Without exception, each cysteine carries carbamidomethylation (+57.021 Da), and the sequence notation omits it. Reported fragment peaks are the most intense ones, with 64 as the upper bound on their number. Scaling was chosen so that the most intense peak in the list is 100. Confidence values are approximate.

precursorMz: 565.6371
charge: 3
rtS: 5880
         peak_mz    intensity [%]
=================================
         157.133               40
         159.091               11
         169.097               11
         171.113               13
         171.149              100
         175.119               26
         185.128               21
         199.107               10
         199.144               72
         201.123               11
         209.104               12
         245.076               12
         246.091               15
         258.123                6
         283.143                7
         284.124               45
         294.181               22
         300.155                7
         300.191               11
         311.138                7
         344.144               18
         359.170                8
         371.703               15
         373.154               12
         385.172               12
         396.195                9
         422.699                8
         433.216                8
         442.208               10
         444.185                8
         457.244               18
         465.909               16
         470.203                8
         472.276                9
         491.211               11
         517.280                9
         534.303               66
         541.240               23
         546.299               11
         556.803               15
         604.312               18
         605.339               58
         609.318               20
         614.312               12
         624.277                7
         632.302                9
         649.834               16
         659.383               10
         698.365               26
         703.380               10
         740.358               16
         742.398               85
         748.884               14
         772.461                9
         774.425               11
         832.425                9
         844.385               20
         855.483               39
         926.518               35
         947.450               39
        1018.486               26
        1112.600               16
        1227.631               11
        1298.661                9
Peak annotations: 171.149 (a2) | 742.398 (y6) | 199.144 (b2) | 534.303 (y4) | 605.339 (y5) | 284.124 (internal PAD) | 157.133 (internal AI-CO) | 855.483 (y7) | 926.518 (y8) | 175.119 (y1) | 698.365 (y12^2) | 541.240 (internal PADWA) | 185.128 (internal AI) | 465.909 (y12^3) | 649.834 (y11^2) | 1112.600 (y9) | 371.703 (y6^2) | 556.803 (y9^2) | 748.884 (y13^2) | 171.113 (internal TP-CO) | 385.172 (internal TPAD) | 614.312 (y10^2) | 209.104 (internal HA) | 1227.631 (y10) | 169.097 (internal PA) | 300.191 (b3) | 159.091 (immonium W) | 201.123 (internal VT) | 199.107 (internal TP) | 517.280 (y4-NH3) | 1298.661 (y11) | 444.185 (internal ADWA) | 470.203 (internal PADW) | 258.123 (internal WA)
Shortlist:
- VVTPADWAIHAPYVR (confidence 99%)
Monoisotopic mass: 1693.8940 Da
Precursor error: -2.7 ppm
Share of listed intensity explained: 69%
Backbone bonds with an ion: 11 of 14
Measured neutral mass: 1693.889 Da
Residues the ladder does not order: P12-V14

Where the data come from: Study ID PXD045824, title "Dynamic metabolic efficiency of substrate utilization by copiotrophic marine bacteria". Species listed for the study: Alteromonas macleodii and Ruegeria pomeroyi DSS-3. Sample details: strain: DSS-3; material: cells; medium: acetate. Digestion was done with trypsin. Data acquired on Orbitrap Fusion.